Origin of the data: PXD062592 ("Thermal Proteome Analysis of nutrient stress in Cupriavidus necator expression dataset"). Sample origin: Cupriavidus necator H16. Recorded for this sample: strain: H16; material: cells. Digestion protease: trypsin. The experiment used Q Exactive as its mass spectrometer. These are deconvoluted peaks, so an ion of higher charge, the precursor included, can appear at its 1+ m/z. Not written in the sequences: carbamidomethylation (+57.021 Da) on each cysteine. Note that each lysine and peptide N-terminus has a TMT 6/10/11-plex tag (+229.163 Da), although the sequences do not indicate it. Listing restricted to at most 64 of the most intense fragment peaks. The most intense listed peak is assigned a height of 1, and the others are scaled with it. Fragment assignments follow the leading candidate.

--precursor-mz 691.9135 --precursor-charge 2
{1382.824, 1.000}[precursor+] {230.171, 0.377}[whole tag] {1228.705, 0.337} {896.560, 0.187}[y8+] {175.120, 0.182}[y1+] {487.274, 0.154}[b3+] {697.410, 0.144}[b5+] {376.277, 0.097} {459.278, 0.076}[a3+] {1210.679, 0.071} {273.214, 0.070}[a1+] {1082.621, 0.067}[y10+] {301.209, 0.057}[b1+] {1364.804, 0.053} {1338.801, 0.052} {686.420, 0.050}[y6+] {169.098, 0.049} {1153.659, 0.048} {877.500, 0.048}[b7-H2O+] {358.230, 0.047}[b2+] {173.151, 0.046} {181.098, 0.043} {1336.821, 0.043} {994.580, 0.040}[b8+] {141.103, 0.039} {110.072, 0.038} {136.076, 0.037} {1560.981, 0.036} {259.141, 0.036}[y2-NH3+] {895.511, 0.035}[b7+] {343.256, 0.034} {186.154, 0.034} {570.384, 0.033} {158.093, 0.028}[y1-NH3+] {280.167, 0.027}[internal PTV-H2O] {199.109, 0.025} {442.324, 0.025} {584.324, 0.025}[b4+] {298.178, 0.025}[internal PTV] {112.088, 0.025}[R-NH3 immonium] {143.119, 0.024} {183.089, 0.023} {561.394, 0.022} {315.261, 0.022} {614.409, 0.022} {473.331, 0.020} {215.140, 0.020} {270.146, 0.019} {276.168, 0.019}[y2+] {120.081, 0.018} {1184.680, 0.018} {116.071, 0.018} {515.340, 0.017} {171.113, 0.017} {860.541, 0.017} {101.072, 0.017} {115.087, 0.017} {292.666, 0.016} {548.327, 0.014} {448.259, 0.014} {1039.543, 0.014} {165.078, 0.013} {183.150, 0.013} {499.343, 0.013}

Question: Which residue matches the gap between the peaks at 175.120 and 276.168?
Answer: Between the peaks lies a gap of 101.048, matching threonine (T), for which the residue mass is 101.048.

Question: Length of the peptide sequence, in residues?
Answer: It contains 11 residues.

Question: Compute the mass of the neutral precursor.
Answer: Computed: 1381.812 Da. Method: (m/z − 1.00728) × 2.

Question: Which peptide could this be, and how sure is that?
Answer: AGEPLPTVITR
ID confidence: 99%
Close rivals: nothing close

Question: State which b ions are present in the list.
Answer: b1, b2, b3, b4, b5, b7 and b8.

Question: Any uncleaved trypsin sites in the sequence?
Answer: There are none.

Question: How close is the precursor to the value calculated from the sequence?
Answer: The error is -0.5 ppm relative to the theoretical m/z of 691.9139.